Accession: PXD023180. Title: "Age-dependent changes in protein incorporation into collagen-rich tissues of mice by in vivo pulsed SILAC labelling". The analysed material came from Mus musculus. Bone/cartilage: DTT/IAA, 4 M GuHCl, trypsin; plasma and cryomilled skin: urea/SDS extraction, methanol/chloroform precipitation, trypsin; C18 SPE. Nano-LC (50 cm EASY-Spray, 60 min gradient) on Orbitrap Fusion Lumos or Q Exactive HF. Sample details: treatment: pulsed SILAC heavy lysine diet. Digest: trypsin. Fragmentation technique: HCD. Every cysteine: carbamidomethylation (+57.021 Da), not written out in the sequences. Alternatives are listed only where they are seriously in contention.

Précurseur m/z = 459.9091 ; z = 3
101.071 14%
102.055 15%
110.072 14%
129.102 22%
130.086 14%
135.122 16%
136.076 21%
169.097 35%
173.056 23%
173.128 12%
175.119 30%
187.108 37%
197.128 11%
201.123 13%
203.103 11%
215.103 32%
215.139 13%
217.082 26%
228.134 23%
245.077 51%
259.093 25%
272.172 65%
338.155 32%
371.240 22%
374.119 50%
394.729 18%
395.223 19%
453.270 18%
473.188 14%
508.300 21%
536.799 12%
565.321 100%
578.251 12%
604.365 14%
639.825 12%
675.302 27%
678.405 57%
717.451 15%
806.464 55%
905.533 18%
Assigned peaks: 565.32 y(5), 272.17 y(2), 678.41 y(6), 806.46 y(7), 245.08 internal DE, 374.12 internal DEE, 187.11 a(2), 215.10 b(2), 175.12 y(1), 217.08 internal DE-28, 259.09 internal EE, 228.13 internal VQ, 371.24 y(3), 508.30 y(4), 395.22 y(7)-17^2, 905.53 y(8), 453.27 y(8)^2, 102.06 Imm-E, 110.07 Imm-H, 473.19 b(4), 101.07 Imm-Q, 639.83 y(11)^2, 197.13 internal VP
Assignment: VDEEVQIGHVPR [0.99]
Monoisotopic mass: 1376.7048 Da
Intensity explained: 70%
Bond coverage: 10 of 11
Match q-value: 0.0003
Organism: Mus musculus
Cleavage: one end was not made by the enzyme
Order not fixed by the main ion series: none